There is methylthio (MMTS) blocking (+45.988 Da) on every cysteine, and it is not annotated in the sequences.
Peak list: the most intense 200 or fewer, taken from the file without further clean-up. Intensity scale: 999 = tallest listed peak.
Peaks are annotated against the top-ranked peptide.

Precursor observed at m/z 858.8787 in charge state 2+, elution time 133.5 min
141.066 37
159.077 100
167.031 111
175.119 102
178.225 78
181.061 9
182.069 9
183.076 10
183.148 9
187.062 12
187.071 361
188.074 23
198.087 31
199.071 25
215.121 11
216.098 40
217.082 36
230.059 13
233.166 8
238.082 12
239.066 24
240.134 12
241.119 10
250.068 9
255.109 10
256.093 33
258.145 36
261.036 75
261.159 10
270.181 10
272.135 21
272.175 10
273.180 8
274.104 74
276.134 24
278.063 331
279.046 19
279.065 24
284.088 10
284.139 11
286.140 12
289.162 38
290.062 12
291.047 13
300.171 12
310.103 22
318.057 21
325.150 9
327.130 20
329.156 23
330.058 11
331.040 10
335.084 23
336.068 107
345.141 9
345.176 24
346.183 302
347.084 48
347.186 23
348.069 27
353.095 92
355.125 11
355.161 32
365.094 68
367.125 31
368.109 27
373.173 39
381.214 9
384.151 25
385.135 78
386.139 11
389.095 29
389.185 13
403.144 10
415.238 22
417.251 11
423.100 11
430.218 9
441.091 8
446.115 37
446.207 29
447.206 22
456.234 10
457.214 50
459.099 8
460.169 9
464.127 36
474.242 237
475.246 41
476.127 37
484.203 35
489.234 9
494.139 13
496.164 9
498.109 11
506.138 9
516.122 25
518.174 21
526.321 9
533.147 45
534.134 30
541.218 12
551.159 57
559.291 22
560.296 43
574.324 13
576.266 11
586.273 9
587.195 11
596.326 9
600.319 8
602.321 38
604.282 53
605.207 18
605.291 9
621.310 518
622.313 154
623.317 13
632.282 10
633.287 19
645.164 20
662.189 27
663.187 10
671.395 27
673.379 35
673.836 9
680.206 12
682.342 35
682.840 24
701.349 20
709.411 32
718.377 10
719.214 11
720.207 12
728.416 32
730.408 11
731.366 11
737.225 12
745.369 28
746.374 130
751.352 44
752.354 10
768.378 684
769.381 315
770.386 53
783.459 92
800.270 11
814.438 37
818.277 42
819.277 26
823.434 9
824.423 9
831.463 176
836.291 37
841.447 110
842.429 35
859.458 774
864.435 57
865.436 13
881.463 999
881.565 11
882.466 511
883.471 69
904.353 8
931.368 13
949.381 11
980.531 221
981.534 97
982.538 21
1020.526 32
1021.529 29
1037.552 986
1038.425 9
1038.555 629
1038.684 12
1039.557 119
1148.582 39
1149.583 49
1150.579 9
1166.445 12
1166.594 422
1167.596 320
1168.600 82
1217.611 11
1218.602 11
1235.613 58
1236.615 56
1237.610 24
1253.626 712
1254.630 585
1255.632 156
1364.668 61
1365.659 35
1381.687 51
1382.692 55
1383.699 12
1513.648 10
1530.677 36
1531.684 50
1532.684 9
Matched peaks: 881.463 y7 | 1037.552 y9 | 1253.626 y11 | 768.378 y6 | 1038.555 y9 iso1 | 1254.630 y11 iso1 | 621.310 y5 | 882.466 y7 iso1 | 1166.594 y10 | 187.071 b2 | 278.063 int(CQ) | 1167.596 y10 iso1 | 769.381 y6 iso1 | 346.183 y3 | 474.242 y4 | 980.531 y8 | 1255.632 y11 iso2 | 622.313 y5 iso1 | 1039.557 y9 iso2 | 336.068 b3 | 175.119 y1 | 159.077 a2 | 981.534 y8 iso1 | 1168.600 y10 iso2 | 261.036 int(EC-H2O) | 274.104 int(SEG) | 883.471 y7 iso2 | 365.094 int(CQS) | 1364.668 y12-NH3 | 1235.613 y11-H2O | 864.435 y7-NH3 | 551.159 b5 | 1236.615 y11-H2O iso1 | 1382.692 y12 iso1 | 604.282 y5-NH3 | 770.386 y6 iso2 | 1381.687 y12 | 457.214 y4-NH3 | 1531.684 y13 iso1 | 1149.583 y10-H2O iso1 | 347.084 int(CQS-H2O) | 533.147 b5-H2O | 751.352 y6-NH3 | 818.277 b8-H2O | 475.246 y4 iso1 | 216.098 int(QS) | 373.173 int(SEGV) | 1148.582 y10-H2O | 289.162 y2 | 446.115 b4-H2O | 836.291 b8 | 217.082 int(SE) | 464.127 b4 | 1530.677 y13 | 682.342 y12-H2O(2+) | 1365.659 y12-NH3 iso1 | 256.093 int(SEG-H2O) | 1020.526 y9-NH3 | 198.087 int(QS-H2O) | 534.134 b5-NH3 | 1021.529 y9-NH3 iso1 | 662.189 b6-H2O | 819.277 b8-H2O iso1 | 199.071 int(SE-H2O) | 279.065 int(CQ) iso1 | 682.840 y12-H2O(2+) iso1 | 1237.610 y11-H2O iso2 | 276.134 int(FQ) | 329.156 y3-NH3 | 347.186 y3 iso1 | 188.074 b2 iso1 | 272.135 y2-NH3 | 318.057 b3-H2O | 982.538 y8 iso2 | 327.130 int(QSE-H2O) | 279.046 int(EC) | 494.139 int(ECQS) | 931.368 b9-H2O | 623.317 y5 iso2 | 865.436 y7-NH3 iso1 | 737.225 b7 | 680.206 b6 | 286.140 int(EGV) | 1383.699 y12 iso2 | 949.381 b9 | 417.251 int(GVLF) | 719.214 b7-H2O | 261.159 int(LF) | 752.354 y6-NH3 iso1 | 456.234 y4-H2O | 1513.648 y13-NH3 | 663.187 b6-H2O iso1 | 270.181 int(GVL) | 1532.684 y13 iso2 | 345.141 int(QSE) | 1150.579 y10-H2O iso2 | 605.291 y5-NH3 iso1 | 250.068 int(CQ-CO) | 233.166 int(LF-CO)
ID: GECQSEGVLFFQGNR, probability 99%
Mods: only the fixed ones
Molecular formula: C72H109N21O24S2
Theoretical neutral mass: 1715.7396 Da
Neutral mass: 1715.743 Da

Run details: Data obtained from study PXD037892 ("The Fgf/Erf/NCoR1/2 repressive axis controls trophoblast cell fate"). Organism of origin: Mus musculus. The sample: strain: TSGFP trophoblast stem cell line; material: trophoblast stem cells; genotype: Tbl1x-3xFlag overexpression; treatment: PD0325901; dose: 3 µM; extract: anti-FLAG co-immunoprecipitation of nuclear extract, on-bead digest; method: Orbitrap Fusion Lumos. The digestion used trypsin. Peptides were fragmented with HCD.